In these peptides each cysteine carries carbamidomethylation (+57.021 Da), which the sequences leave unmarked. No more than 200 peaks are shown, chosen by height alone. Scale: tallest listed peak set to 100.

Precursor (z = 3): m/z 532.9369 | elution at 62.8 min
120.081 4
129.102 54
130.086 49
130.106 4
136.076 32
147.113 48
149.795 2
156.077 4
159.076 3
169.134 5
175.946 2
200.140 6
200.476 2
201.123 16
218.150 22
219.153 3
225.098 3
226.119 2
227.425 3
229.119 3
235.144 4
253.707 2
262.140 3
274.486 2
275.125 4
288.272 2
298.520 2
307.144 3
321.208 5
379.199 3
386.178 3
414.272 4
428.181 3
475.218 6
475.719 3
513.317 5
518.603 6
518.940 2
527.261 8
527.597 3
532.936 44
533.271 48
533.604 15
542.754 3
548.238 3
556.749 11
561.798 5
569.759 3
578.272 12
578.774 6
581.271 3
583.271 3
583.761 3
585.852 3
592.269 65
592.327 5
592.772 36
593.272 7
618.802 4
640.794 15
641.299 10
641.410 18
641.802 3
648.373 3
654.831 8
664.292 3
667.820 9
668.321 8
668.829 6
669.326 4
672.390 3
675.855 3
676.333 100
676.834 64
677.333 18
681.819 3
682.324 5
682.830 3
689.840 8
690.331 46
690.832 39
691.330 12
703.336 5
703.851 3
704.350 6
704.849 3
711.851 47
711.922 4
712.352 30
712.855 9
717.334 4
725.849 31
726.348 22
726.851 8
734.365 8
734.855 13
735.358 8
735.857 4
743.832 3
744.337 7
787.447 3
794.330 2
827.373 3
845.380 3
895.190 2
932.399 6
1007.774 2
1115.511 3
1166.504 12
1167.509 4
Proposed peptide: [+43.0058]-GERFMERYAPVAK (65%)
Explained peaks:
592.269 → b9(2+)
129.102 → y1-H2O
130.086 → y1-NH3
147.113 → y1
533.271 → p(3+)+i
690.331 → b11(2+)
532.936 → p(3+)
690.832 → b11(2+)+i
592.772 → b9(2+)+i
136.076 → immonium Y
725.849 → b12(2+)
218.150 → y2
726.348 → b12(2+)+i
201.123 → y2-NH3
533.604 → p(3+)+2i
640.794 → b10(2+)
691.330 → b11(2+)+2i
1166.504 → b9-NH3
556.749 → b8(2+)
641.299 → b10(2+)+i
726.851 → b12(2+)+2i
527.261 → p-NH3(3+)
593.272 → b9(2+)+2i
200.140 → y2-H2O
475.218 → b7(2+)
932.399 → b7-NH3
682.324 → b11-NH3(2+)+i
414.272 → y4
1167.509 → b9-NH3+i
120.081 → immonium F
717.334 → b12-NH3(2+)
130.106 → y1-H2O+i
787.447 → y7-NH3
681.819 → b11-NH3(2+)
475.719 → b7(2+)+i
682.830 → b11-NH3(2+)+2i
664.292 → b5
641.802 → b10(2+)+2i
527.597 → p-NH3(3+)+i
386.178 → b3
583.761 → b9-NH3(2+)
548.238 → b8-NH3(2+)
583.271 → b9-H2O(2+)
675.855 → y11-NH3(2+)
219.153 → y2+i
648.373 → y6

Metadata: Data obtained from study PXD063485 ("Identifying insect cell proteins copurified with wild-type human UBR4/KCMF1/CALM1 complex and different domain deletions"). Sampled organism(s): Trichoplusia ni. Conditions of this sample: strain: High Five cells; material: purified recombinant human UBR4/KCMF1/CALM1 complex with copurified insect proteins; extract: HisTrap affinity and size-exclusion purification. Digestion: trypsin. Spectra were recorded on Orbitrap Exploris 480 using HCD fragmentation.